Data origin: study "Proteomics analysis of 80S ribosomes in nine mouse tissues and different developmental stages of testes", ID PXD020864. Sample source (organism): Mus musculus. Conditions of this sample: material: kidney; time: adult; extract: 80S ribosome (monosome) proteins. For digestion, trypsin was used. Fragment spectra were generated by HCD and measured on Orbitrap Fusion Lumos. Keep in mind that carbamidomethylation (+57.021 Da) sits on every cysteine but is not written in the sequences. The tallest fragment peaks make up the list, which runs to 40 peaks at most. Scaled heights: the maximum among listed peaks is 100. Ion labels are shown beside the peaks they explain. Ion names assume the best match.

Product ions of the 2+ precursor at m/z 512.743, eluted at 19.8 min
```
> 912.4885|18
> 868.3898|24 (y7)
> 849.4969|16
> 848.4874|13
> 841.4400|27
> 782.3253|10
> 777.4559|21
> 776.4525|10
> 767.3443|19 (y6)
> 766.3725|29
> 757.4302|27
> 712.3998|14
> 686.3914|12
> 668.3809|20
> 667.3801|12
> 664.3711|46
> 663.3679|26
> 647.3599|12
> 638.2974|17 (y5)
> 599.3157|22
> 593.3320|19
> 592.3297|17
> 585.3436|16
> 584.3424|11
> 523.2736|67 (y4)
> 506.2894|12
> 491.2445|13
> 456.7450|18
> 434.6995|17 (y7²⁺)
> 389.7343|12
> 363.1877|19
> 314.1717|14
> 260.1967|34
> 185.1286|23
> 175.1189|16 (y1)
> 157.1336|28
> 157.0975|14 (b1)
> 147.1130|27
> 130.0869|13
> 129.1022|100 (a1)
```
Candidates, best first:
1. (+43.01)-LTEDPNHR (prob. 90%)
Elemental formula: C41H65N15O16 | Calculated mass: 1023.4734 Da | Bond coverage: 5 of 7 | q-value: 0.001 | Species: Mus musculus | Neutral mass: 1023.471 Da | Order taken from the database: P5-H7